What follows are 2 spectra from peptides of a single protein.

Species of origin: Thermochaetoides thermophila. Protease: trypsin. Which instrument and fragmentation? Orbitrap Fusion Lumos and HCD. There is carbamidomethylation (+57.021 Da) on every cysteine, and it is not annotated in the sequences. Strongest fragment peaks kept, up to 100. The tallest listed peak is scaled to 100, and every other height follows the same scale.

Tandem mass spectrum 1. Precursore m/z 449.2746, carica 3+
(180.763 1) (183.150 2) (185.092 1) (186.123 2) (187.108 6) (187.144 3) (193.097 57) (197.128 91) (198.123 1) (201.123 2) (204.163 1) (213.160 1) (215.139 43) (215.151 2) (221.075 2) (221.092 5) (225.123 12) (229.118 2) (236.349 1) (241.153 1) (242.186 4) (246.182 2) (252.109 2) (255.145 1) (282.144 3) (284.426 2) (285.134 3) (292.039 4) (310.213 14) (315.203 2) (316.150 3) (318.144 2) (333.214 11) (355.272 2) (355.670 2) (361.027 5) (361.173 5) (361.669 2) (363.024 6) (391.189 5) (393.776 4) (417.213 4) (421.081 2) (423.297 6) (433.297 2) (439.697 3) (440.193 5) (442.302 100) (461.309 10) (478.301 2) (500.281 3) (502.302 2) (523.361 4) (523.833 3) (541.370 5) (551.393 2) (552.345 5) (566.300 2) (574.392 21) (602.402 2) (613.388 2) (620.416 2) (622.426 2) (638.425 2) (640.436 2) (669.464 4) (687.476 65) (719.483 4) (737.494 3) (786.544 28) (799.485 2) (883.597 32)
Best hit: EIGYPVLLKSVK, probability 99%
Fragment matches: 187.108 internal SV | 193.097 internal GY-CO | 197.128 internal PV | 213.160 internal VL | 215.139 a_2 | 221.092 internal GY | 225.123 b_2-H2O | 242.186 internal LK | 246.182 y_2 | 282.144 b_3-H2O | 310.213 internal PVL | 315.203 y_3-H2O | 318.144 internal GYP | 333.214 y_3 | 355.272 internal LLK | 393.776 y_7²⁺ | 417.213 internal GYPV | 423.297 internal PVLL | 433.297 y_8-H2O²⁺ | 442.302 y_8²⁺ | 461.309 y_4 | 523.833 y_9²⁺ | 551.393 internal PVLLK | 552.345 y_10²⁺ | 574.392 y_5 | 638.425 internal PVLLKS | 669.464 y_6-H2O | 687.476 y_6 | 786.544 y_7 | 883.597 y_8

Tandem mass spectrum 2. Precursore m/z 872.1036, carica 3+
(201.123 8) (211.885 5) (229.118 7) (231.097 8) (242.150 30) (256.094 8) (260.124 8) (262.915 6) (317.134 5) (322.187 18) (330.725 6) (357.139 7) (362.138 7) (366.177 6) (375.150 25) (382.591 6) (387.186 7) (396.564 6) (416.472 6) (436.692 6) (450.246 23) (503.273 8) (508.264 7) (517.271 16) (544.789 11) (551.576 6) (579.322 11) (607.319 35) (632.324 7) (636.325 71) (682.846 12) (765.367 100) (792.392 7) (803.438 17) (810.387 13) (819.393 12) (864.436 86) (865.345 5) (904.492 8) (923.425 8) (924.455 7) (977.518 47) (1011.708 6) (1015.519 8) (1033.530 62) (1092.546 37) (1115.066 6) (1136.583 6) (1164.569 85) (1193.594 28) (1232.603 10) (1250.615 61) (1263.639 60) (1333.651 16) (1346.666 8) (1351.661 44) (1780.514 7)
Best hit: LQVEHPVTEMVTGTDLVEWQFR, probability 99%
Fragment matches: 201.123 internal VT | 229.118 internal VE | 231.097 internal TE | 242.150 b_2 | 260.124 internal TGT | 322.187 y_2 | 362.138 internal TEM | 366.177 internal VEH | 375.150 internal TGTD | 387.186 internal GTDL | 450.246 y_3 | 508.264 b_9-H2O²⁺ | 517.271 b_9²⁺ | 579.322 a_5 | 607.319 b_5 | 632.324 b_11²⁺ | 636.325 y_4 | 682.846 b_12²⁺ | 765.367 y_5 | 803.438 b_7 | 810.387 b_15-H2O²⁺ | 819.393 b_15²⁺ | 864.436 y_6 | 904.492 b_8 | 977.518 y_7 | 1015.519 b_9-H2O | 1033.530 b_9 | 1092.546 y_8 | 1164.569 b_10 | 1193.594 y_9 | 1232.603 y_10-H2O | 1250.615 y_10 | 1263.639 b_11 | 1333.651 y_11-H2O | 1346.666 b_12-H2O | 1351.661 y_11

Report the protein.
Acetyl-CoA hydrolase (CTHT_0015140, G0S1X1, Chaetomium thermophilum).